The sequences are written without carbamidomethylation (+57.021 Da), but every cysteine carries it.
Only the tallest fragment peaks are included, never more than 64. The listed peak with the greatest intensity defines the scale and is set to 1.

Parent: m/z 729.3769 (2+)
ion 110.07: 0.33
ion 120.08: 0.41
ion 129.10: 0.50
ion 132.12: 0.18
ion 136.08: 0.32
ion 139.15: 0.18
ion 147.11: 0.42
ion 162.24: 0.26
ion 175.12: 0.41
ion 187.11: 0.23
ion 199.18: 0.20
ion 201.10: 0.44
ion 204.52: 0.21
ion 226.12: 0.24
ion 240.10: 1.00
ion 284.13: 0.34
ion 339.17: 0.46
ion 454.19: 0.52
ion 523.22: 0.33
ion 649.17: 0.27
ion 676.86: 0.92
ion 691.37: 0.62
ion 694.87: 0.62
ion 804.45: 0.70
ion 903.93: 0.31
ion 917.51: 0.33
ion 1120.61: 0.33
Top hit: [-17.0265]-QQVDSLLSESQLK, confident, 99%
Calculated monoisotopic mass: 1456.7409 Da; Precursor mass error: -1.2 ppm; Matched intensity: 41%; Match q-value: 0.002; Protein: Nephrocystin-1 (NPHP1, O15259); Residues the ladder does not order: Q1-Q2, S5-L6, S8-L12
Labelled peaks: 147.11 = y1; 691.37 = y6; 804.45 = y7; 240.10 = b2; 339.17 = b3; 454.19 = b4; 129.10 = y1-H2O; 523.22 = b5-H2O

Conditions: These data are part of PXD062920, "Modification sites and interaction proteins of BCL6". Derived from Homo sapiens. The study maps post-translational modification sites of the transcriptional repressor BCL6 and identifies its interacting proteins. BCL6 immunocomplexes were separated by gel, and the BCL6 band was excised and analysed by mass spectrometry. Recorded for this sample: material: BCL6 immunocomplex gel band; extract: BCL6 immunoprecipitation, in-gel trypsin digest; treatment: bait: BCL6. The digestion used trypsin. Precursors were fragmented using HCD; instrument: Orbitrap Fusion Lumos.